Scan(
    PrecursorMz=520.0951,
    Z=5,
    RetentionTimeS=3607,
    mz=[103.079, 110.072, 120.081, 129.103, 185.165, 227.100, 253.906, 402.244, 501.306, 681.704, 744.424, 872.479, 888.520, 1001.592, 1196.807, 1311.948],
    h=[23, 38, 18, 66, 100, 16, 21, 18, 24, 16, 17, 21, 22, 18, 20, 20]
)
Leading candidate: LVINDGKLGAQSVYHLHIHVLGGR
Est. probability: 90%
PTMs: none
Monoisotopic mass: 2595.4398 Da
Matched intensity: 56%
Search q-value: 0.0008
Taxon: Homo sapiens
Order not shown by the fragments: L1-L8, G9-Q11, S12-H15, H17-H19, L21-R24
Interpreted peaks: 110.072 -> immonium H; 185.165 -> a(2); 402.244 -> y(4); 501.306 -> y(5); 744.424 -> y(13)++; 872.479 -> y(16)++; 888.520 -> y(8); 1001.592 -> y(9)

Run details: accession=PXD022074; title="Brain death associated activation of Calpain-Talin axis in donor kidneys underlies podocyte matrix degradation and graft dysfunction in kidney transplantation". The sample under study is from Homo sapiens. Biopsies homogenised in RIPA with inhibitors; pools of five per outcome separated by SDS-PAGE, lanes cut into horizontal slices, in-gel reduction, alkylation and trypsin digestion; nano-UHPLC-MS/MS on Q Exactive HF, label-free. Experimental condition: run type: fraction series; material: kidney cortex biopsy, pooled; fraction: gel slice 22. Proteolysis: trypsin. Mass spectrometer: Q Exactive HF.